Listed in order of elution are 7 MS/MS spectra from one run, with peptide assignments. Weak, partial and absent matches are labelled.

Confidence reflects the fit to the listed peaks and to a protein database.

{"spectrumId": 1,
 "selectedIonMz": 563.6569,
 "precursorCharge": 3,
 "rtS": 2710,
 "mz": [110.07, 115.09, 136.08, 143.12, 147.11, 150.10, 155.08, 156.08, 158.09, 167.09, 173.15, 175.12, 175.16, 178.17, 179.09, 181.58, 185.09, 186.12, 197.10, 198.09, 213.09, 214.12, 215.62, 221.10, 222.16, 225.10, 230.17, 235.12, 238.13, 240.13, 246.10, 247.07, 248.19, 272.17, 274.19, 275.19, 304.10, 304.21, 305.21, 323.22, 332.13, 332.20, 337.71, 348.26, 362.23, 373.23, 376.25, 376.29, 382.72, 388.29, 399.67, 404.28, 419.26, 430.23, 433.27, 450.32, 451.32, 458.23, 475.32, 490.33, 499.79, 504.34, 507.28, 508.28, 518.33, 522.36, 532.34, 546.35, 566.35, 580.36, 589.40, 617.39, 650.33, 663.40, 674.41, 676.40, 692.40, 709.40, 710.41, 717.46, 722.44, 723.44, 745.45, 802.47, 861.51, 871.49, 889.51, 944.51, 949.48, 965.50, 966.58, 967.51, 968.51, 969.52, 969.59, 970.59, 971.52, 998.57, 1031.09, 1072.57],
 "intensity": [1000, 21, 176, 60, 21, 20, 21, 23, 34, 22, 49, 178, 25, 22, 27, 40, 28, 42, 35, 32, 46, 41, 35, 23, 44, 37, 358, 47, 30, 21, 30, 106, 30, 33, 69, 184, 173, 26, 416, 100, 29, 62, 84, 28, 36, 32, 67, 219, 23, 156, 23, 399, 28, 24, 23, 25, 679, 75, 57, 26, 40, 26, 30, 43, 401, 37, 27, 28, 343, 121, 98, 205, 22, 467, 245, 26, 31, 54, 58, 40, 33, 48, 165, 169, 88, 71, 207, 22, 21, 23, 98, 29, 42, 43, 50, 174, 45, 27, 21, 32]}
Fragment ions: immonium H = 110.07, PN[Deamidated]-CO internal = 185.09, NV-CO internal = 186.12, SH-CO internal = 197.10, PN[Deamidated] internal = 213.09, NV internal = 214.12, SH internal = 225.10, HP internal = 235.12, whole tag = 305.21, y3^2 = 332.20, a1 = 376.29, b1 = 404.28, y1 = 451.32, a2 = 490.33, y7^2 = 508.28, b2 = 518.33, y2 = 566.35, a3 = 589.40, b3 = 617.39, y3 = 663.40, b4 = 674.41, a5 = 717.46, b5 = 745.45, b6 = 802.47, a7 = 861.51, b7-H2O = 871.49, b7 = 889.51, y6 = 944.51, y8 = 1072.57
Leading candidate: [TMTpro]-VNVGAGSHPN[Deamidated]K[TMTpro] (confident, 99%)
Precursor mass error: -0.8 ppm | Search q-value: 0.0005 | Taxon: Mus musculus | Neutral mass: 1687.949 Da

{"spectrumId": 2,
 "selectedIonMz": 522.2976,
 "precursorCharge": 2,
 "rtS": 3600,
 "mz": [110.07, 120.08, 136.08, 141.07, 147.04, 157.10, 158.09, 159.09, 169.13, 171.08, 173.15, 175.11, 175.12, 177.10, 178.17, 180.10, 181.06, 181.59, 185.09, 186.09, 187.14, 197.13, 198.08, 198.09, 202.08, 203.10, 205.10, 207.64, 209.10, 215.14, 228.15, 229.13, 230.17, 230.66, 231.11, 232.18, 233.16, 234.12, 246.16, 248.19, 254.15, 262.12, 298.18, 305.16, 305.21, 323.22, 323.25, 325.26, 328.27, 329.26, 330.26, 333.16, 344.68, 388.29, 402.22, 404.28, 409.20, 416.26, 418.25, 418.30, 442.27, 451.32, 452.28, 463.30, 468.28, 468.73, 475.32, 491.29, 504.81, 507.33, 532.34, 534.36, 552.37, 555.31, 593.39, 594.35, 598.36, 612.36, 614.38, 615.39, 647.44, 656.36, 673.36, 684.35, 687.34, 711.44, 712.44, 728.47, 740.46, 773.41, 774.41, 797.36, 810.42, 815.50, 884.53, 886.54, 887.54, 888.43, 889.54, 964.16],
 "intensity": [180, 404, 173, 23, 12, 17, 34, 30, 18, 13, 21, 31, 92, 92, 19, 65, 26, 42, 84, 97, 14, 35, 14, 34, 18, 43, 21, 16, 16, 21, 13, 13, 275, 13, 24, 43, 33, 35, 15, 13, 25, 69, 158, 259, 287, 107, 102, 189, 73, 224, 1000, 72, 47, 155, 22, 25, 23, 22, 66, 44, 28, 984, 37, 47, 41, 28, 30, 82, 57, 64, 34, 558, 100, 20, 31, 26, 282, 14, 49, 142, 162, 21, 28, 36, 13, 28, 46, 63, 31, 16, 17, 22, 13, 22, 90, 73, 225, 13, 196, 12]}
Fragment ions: immonium F = 120.08, a3 = 158.09, b3 = 186.09, GGF internal = 262.12, a4 = 305.16, whole tag = 305.21, b4 = 333.16, y1 = 451.32, y2-CH4SO = 534.36, y2 = 598.36, y3-CH4SO = 647.44, y3 = 711.44
Leading candidate: AGGFLM[Oxidation]K[TMTpro] (fairly confident, 95%)
Precursor mass error: +0.1 ppm | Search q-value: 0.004 | Taxon: Mus musculus | Neutral mass: 1042.581 Da

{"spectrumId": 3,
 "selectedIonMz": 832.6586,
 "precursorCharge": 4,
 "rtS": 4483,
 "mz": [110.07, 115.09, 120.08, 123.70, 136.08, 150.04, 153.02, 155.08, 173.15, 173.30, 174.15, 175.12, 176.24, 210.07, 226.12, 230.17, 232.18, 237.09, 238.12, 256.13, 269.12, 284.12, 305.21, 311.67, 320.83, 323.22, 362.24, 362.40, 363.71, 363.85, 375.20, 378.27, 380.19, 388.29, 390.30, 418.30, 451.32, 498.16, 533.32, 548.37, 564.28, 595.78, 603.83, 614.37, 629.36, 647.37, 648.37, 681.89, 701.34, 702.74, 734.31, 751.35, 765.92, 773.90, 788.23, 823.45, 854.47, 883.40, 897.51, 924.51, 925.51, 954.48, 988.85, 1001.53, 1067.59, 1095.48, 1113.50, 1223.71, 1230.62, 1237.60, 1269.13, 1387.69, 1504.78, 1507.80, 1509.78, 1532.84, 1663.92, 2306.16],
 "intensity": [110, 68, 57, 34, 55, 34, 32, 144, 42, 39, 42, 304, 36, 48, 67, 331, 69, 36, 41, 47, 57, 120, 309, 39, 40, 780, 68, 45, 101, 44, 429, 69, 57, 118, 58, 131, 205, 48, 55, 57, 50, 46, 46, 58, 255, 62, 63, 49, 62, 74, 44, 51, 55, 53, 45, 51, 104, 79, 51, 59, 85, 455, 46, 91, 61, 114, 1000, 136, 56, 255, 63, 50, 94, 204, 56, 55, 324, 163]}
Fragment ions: immonium F = 120.08, y1 = 175.12, whole tag = 305.21, b1 = 362.24, b4 = 629.36, y7 = 701.34, b7 = 854.47, a8 = 897.51, b8 = 925.51, y10 = 954.48, y13 = 1237.60
Leading candidate: [TMTpro]-GPP[Oxidation]GPAGAPGPQGFQGNPGEPGEPGVSGPMGPR (doubtful, 35%); else something else (leaning, 65%)
Neutral mass: 3326.605 Da

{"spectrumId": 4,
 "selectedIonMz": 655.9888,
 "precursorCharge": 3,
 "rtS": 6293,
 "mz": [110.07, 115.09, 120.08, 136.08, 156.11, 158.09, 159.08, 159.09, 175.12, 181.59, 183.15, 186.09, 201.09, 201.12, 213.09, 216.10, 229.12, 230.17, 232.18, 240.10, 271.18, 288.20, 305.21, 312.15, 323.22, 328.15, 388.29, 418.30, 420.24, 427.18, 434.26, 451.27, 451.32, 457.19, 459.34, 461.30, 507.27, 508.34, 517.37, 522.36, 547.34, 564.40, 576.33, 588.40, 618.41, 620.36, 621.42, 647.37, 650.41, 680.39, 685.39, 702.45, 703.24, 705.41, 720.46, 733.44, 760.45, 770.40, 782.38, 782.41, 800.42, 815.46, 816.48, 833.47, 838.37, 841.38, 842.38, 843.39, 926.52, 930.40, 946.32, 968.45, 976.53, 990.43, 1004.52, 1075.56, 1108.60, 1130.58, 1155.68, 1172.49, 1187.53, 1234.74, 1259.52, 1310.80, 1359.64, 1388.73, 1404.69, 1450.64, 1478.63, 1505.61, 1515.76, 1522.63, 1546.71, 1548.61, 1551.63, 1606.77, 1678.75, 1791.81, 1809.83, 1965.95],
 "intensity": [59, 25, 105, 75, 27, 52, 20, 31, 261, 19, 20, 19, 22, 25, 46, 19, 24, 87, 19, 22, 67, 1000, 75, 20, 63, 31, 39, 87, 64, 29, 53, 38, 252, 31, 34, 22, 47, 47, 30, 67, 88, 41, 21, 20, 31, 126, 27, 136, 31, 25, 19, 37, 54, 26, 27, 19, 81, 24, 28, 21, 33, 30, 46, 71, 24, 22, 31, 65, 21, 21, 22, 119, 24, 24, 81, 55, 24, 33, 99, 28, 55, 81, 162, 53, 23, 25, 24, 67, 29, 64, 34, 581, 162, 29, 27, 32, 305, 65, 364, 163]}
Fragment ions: immonium F = 120.08, y1-NH3 = 158.09, y1 = 175.12, y2-NH3 = 271.18, y2 = 288.20, whole tag = 305.21, b1 = 420.24, b2 = 507.27, b3 = 620.36, b4 = 733.44, y6 = 782.38, b6 = 976.53, y8 = 990.43, y13 = 1546.71, b12 = 1678.75, precursor = 1965.95
Leading candidate: [TMTpro]-DSLLQDGEFTMDLR and a sodium ion in place of a proton (+21.982 Da), position not fixed by the fragments (fairly confident, 90%)
Taxon: Mus musculus | Neutral mass: 1964.945 Da

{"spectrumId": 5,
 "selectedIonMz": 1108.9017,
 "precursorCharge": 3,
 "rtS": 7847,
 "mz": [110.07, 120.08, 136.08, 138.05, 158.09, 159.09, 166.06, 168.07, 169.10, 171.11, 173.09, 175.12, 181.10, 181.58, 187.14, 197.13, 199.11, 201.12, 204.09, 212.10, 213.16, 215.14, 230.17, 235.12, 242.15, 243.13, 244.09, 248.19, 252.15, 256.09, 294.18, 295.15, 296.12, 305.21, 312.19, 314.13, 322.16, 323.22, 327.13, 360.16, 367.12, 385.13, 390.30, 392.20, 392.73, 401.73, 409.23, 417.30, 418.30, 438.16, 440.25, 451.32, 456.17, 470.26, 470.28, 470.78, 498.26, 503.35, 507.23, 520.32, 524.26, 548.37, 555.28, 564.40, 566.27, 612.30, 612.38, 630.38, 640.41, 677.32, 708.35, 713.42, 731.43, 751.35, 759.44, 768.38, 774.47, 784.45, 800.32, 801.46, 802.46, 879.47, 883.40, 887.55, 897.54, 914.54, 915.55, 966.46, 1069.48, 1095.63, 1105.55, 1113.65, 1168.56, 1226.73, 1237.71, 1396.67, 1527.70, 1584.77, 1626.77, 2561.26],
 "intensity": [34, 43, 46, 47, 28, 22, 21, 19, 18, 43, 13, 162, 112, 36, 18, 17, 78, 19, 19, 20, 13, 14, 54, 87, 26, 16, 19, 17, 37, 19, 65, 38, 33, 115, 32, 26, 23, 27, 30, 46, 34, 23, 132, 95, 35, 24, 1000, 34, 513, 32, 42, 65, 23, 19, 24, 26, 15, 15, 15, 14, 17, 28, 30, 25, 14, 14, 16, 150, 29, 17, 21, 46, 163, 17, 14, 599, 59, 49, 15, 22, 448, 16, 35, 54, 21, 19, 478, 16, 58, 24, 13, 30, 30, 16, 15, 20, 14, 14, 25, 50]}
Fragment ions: immonium H = 110.07, immonium F = 120.08, y1-NH3 = 158.09, immonium W = 159.09, AV internal = 171.11, TA internal = 173.09, y1 = 175.12, PT-H2O internal = 181.10, TL-CO internal = 187.14, TL-H2O internal = 197.13, PT internal = 199.11, LV internal = 213.16, TL internal = 215.14, PH internal = 235.12, LQ internal = 242.15, QN[Deamidated] internal = 244.09, LPT-H2O internal = 294.18, y2-NH3 = 295.15, PDT-H2O internal = 296.12, whole tag = 305.21, LPT internal = 312.19, PDT internal = 314.13, MDL internal = 360.16, a1 = 390.30, y3-NH3 = 392.20, y3 = 409.23, b1 = 418.30, PTLQ internal = 440.25, PDTAL internal = 498.26, y4-NH3 = 507.23, y4 = 524.26, PTLQN[Deamidated] internal = 555.28, PTLQN[Deamidated]G internal = 612.30, b3 = 630.38, b4-H2O = 713.42, b4 = 731.43, y6-NH3 = 751.35, y6 = 768.38, a5 = 774.47, b5-H2O = 784.45, b5 = 802.46, y7 = 883.40, a6 = 887.55, b6-H2O = 897.54, b6 = 915.55, y8 = 1069.48, b8-H2O = 1095.63, b8 = 1113.65, y9 = 1168.56, b9 = 1226.73, y11 = 1396.67, y12 = 1527.70, y13 = 1626.77
Leading candidate: [TMTpro]-LPDTALPTLQN[Deamidated]GTAVMDLVWDPFDPHR (fairly confident, 85%); else something else (doubtful, 15%)
Precursor mass error: +0.4 ppm | Taxon: Mus musculus | Neutral mass: 3323.683 Da

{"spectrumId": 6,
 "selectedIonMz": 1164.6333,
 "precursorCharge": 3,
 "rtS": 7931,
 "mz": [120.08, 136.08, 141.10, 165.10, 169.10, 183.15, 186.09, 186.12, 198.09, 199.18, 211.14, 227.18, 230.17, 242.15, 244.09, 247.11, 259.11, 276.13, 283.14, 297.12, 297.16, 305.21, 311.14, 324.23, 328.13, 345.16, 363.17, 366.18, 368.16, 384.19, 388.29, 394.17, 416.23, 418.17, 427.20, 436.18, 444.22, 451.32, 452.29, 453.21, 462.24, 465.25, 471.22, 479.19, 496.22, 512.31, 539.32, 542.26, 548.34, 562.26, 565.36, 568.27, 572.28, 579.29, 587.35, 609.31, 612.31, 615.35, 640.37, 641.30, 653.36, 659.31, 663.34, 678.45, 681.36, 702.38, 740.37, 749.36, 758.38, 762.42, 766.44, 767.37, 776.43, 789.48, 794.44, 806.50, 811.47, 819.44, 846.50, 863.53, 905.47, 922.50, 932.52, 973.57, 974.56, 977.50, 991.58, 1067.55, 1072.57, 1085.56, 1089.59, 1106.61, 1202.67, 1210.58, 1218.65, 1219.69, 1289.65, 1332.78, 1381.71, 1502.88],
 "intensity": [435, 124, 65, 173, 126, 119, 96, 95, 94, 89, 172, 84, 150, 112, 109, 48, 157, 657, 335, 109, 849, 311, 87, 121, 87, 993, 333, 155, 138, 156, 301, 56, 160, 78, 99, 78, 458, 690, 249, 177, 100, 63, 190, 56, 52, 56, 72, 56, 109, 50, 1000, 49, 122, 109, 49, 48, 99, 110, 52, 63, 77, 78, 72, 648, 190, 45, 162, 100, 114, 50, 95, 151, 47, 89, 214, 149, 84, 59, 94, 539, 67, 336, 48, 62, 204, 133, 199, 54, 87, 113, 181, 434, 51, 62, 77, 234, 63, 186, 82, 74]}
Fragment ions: immonium F = 120.08, immonium Y = 136.08, PA-CO internal = 141.10, PA internal = 169.10, PL-CO internal = 183.15, GQ internal = 186.09, LL-CO internal = 199.18, PL internal = 211.14, LL internal = 227.18, LQ internal = 242.15, DQ internal = 244.09, b2-NH3 = 259.11, b2 = 276.13, QPG internal = 283.14, PAQ internal = 297.16, whole tag = 305.21, YF internal = 311.14, PLL internal = 324.23, b3-H2O = 345.16, b3 = 363.17, YFG internal = 368.16, PGQT internal = 384.19, b4-H2O = 444.22, y1 = 451.32, PLLQ internal = 452.29, b4 = 462.24, PGQTS internal = 471.22, QYFG internal = 496.22, b5-NH3 = 542.26, y2-NH3 = 548.34, y2 = 565.36, PGQTSP internal = 568.27, PAQPGQ internal = 579.29, b6-H2O = 612.31, PLLQY internal = 615.35, y3 = 678.45, b7-H2O = 740.37, b7 = 758.38, PLLQYF internal = 762.42, y4-NH3 = 789.48, y4 = 806.50, y5-NH3 = 846.50, y5 = 863.53, y6-NH3 = 974.56, y6 = 991.58, y7-NH3 = 1089.59, y7 = 1106.61, y8-NH3 = 1202.67, b12-H2O = 1210.58, y8 = 1219.69, y9 = 1332.78, y11 = 1502.88
Leading candidate: FQSVPAQPGQTSPLLQYFGILLDQGQLNK[TMTpro] (confident, 99%)
Precursor mass error: -0.1 ppm | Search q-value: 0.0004 | Neutral mass: 3490.878 Da

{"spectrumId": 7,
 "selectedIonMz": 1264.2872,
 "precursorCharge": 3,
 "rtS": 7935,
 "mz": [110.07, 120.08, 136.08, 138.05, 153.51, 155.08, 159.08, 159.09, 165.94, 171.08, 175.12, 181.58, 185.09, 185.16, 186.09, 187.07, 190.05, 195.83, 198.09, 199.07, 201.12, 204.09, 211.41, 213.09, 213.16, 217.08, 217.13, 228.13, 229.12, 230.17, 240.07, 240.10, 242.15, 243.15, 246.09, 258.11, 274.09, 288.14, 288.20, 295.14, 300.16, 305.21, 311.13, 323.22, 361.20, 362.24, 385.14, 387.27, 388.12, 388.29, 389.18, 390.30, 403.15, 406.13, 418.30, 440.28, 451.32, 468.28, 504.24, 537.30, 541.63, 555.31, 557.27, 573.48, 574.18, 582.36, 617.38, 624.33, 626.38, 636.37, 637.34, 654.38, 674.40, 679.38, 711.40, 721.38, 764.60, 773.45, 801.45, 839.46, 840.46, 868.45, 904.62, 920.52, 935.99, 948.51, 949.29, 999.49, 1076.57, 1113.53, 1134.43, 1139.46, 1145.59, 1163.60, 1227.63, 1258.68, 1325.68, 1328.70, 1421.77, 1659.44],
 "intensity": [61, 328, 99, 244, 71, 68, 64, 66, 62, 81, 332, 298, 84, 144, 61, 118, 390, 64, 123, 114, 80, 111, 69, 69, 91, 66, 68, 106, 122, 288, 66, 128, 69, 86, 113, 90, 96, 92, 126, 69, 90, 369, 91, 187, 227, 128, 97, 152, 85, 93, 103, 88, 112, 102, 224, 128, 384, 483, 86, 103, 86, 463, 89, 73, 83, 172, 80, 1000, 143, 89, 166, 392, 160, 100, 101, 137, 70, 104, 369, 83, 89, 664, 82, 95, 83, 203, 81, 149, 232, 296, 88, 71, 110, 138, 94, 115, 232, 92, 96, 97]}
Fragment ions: immonium F = 120.08, y1 = 175.12, GMV internal = 288.14, y2 = 288.20, whole tag = 305.21, b1 = 362.24, y3 = 387.27, y5 = 617.38, b3 = 624.33, y6 = 674.40, b4 = 721.38, a5 = 840.46, b5 = 868.45, b6 = 999.49, b7 = 1113.53, b9 = 1325.68, y12 = 1328.70
Leading candidate: [TMTpro]-GFDPFMNLVIDEC[Carbamidomethyl]VEMATSGQQNNIGMVVIR isolated at M+2 (fairly confident, 90%)
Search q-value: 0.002 | Taxon: Mus musculus | Neutral mass: 3789.840 Da (M+2 peak)

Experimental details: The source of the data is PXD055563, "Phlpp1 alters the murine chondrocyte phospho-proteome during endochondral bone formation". The material is from Mus musculus. Sample conditions: material: chondrocytes; extract: total protein (unenriched); fraction: 06. Digestion: trypsin. The experiment used Orbitrap Fusion Lumos as its mass spectrometer.